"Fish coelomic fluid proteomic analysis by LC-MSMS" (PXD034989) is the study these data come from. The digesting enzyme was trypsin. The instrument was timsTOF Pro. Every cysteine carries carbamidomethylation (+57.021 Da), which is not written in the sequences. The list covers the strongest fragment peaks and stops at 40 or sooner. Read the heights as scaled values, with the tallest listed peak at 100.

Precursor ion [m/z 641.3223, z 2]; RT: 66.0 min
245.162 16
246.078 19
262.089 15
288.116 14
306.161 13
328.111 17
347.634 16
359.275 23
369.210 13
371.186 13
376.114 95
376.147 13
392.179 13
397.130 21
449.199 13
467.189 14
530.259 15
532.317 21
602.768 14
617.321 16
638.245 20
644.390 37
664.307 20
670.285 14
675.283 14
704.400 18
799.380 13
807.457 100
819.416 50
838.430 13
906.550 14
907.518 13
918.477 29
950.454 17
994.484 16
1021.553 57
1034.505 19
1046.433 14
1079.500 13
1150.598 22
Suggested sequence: MEDVYLGDIVK - almost certain
Modified residues: none | Elemental formula: C57H92N12O19S | Precursor mass error: -1.7 ppm | Intensity explained: 38% | Cleavages seen: 5 of 10 | Observed mass: 1280.630 Da | Order not fixed by the main ion series: L6-K11
Labelled peaks:
y(7)	807.457
b(3)	376.114
y(9)	1021.553
y(6)	644.390
y(10)	1150.598
b(5)	638.245
internal-YLGD	449.199